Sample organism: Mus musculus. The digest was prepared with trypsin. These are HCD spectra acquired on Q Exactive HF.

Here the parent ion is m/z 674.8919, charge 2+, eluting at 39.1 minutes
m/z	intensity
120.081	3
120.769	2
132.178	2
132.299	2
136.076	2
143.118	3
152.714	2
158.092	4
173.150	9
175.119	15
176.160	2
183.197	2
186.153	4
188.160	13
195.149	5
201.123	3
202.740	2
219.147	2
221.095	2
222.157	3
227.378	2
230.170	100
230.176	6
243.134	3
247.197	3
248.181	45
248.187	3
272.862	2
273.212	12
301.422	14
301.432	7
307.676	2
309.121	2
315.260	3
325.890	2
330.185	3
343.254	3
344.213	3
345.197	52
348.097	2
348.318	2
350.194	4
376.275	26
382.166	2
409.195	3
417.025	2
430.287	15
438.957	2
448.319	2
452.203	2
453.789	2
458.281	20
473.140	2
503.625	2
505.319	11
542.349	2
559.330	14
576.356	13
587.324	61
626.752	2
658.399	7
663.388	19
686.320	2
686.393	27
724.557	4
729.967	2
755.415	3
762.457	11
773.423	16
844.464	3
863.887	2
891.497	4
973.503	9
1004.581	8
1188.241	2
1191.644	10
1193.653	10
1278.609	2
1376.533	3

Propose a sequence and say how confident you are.
(tmt)-DLEVSAEK(tmt) (0.99)

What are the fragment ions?
230.170 -> cleaved tag | 243.134 -> internal-LE | 345.197 -> b1 | 376.275 -> y1 | 430.287 -> a2 | 458.281 -> b2 | 505.319 -> y2 | 559.330 -> a3 | 576.356 -> y3 | 587.324 -> b3 | 658.399 -> a4 | 663.388 -> y4 | 686.393 -> b4 | 755.415 -> b5-18 | 762.457 -> y5 | 773.423 -> b5 | 844.464 -> b6 | 891.497 -> y6 | 973.503 -> b7 | 1004.581 -> y7

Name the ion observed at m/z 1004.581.
m/z 1004.581 = y7; the last 7 residues (LEVSAEK), charge 1+.

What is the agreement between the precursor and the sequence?
From the calculated m/z, 674.8898, an error of +3.0 ppm follows.

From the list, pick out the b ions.
b1, b2, b3, b4, b5, b6 and b7.